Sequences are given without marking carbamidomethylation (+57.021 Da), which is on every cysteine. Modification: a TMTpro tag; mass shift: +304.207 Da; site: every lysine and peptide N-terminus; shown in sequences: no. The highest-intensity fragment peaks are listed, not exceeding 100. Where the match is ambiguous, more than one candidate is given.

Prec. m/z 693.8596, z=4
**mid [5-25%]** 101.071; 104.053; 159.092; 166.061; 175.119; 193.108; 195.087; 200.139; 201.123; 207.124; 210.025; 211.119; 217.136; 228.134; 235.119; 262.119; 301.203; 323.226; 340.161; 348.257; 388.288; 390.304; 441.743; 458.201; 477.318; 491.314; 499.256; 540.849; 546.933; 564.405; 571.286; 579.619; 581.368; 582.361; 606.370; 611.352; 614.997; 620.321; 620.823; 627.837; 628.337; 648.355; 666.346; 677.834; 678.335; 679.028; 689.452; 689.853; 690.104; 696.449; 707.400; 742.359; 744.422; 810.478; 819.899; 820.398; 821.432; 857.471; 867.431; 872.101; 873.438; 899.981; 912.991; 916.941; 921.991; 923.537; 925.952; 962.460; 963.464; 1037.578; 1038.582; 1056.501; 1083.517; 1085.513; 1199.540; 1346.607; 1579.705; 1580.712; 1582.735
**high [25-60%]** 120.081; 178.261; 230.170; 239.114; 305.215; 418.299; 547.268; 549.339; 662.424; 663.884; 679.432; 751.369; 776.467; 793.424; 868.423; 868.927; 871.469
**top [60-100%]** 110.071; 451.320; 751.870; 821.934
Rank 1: IMINFNPHFDLEDRDCK
Confidence: very high
Mods: only the fixed ones | Chemical formula: C110[13C]14H192N28[15N]4O35S2 | Theoretical neutral mass: 2771.4020 Da | Mass error: +2.6 ppm | Explained intensity: 45% | Bonds covered: 14 of 16 | Source protein: Neuropilin-1 (Nrp1, P97333) | Organism: Mus musculus | Neutral mass: 2771.409 Da | Stretches of unproven order: L11-E12, R14-D15
Fragment matches:
m/z 104.053: imm. M
m/z 110.071: imm. H
m/z 120.081: imm. F
m/z 305.215: whole tag
m/z 390.304: a1
m/z 418.299: b1
m/z 441.743: y4^2+
m/z 451.320: y1
m/z 499.256: y5^2+
m/z 546.933: y10^3+
m/z 547.268: y10^3+ isotope
m/z 549.339: b2
m/z 611.352: y2
m/z 620.321: y7^2+
m/z 627.837: b8-NH3^2+
m/z 628.337: b8-NH3^2+ isotope
m/z 662.424: b3
m/z 677.834: y8^2+
m/z 678.335: y8^2+ isotope
m/z 742.359: y9-H2O^2+
m/z 751.369: y9^2+
m/z 751.870: y9^2+ isotope
m/z 776.467: b4
m/z 819.899: y10^2+
m/z 820.398: y10^2+ isotope
m/z 868.423: y11^2+
m/z 916.941: y12-NH3^2+
m/z 923.537: b5
m/z 1037.578: b6
m/z 1038.582: b6 isotope

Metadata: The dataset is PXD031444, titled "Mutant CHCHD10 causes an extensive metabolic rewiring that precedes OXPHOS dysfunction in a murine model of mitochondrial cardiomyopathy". The sample material stems from Mus musculus. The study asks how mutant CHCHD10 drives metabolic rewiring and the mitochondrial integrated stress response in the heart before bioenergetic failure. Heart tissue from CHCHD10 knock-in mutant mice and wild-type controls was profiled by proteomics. Recorded for this sample: material: heart. The sample was digested using trypsin. Setup: Orbitrap Fusion Lumos, HCD.